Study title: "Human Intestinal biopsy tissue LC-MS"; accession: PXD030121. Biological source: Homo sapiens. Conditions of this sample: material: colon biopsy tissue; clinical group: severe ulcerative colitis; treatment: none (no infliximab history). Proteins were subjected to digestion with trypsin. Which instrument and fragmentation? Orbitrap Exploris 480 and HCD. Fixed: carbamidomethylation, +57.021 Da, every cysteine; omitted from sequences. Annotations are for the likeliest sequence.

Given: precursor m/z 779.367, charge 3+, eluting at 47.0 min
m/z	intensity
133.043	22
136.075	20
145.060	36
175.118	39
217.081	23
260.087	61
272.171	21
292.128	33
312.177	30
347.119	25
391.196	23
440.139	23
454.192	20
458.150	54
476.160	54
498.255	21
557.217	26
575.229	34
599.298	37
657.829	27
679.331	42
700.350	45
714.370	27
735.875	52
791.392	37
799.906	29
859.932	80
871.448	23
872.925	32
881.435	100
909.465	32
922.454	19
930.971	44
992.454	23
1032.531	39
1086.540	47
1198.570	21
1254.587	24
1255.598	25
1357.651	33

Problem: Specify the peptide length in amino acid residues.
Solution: 20 residues.

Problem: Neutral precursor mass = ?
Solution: 2335.079 Da, which is the difference m/z − 1.00728 multiplied by 3.

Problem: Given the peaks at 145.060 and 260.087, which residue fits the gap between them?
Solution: Between the peaks lies a gap of 115.027, matching aspartate (D), for which the residue mass is 115.027.

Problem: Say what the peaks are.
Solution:
m/z 175.118: y1 +R
m/z 312.177: y2 +H
m/z 498.255: y3 +W
m/z 599.298: y4 +T
m/z 700.350: y5 +T
m/z 871.448: y6 +K[Carbamyl]
m/z 1086.540: y8 +SQ
m/z 1357.651: y11 +GDV
m/z 679.331: y11 2+
m/z 735.875: y12 2+ +L
m/z 799.906: y13 2+ +Q
m/z 881.435: y14 2+ +Y
m/z 930.971: y15 2+ +V
m/z 145.060: b2 +SG
m/z 260.087: b3 +D
m/z 347.119: b4 +S
m/z 476.160: b5 +E
m/z 575.229: b6 +V
m/z 791.392: y13-NH3 2+
m/z 872.925: y14-NH3 2+
m/z 922.454: y15-NH3 2+
m/z 458.150: b5-H2O
m/z 557.217: b6-H2O
m/z 217.081: int SE
m/z 292.128: int YQ
m/z 391.196: int VYQ
m/z 136.075: imm(Y)

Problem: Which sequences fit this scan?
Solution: SGDSEVYQLGDVSQK[Carbamyl]TTWHR - strong, 90%

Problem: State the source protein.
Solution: Single-stranded DNA-binding protein, mitochondrial (SSBP1, Q04837), residues 67 to 86.

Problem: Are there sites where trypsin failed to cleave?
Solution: The peptide contains none.

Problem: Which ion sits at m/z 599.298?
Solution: The annotation at m/z 599.298 is y4, which stands for the last 4 residues (TWHR), charge 1+.

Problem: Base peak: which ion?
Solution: That's y14 2+ at m/z 881.435, in other words the last 14 residues (YQLGDVSQKTTWHR), charge 2+.